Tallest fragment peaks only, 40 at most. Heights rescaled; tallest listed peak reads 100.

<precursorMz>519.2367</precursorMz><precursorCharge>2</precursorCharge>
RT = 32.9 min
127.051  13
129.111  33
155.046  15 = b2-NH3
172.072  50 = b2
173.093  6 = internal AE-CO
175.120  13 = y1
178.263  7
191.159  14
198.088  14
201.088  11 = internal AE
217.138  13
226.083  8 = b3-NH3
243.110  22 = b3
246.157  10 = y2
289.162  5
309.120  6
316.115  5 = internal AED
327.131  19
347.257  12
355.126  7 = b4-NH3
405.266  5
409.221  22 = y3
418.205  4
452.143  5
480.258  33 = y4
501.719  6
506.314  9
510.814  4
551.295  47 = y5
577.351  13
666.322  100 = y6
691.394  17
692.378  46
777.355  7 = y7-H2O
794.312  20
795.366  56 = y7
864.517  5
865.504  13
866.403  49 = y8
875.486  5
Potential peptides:
1) GNAEDAAYAR: firm, 99%
Formula: C42H64N14O17
Matched intensity: 62%
Species: Rhizobium etli
Measured neutral mass: 1036.459 Da

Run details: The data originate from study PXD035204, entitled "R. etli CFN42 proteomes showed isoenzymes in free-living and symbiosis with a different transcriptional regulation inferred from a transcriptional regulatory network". The analysed material came from Rhizobium etli CFN 42. Experimental condition: strain: CFN42; material: free-living cells; setting: free-living culture; time: 6 h growth; medium: minimal medium with ammonium chloride and succinate. The protein sample was treated with trypsin for digestion. Instrument = LTQ; fragmentation = HCD.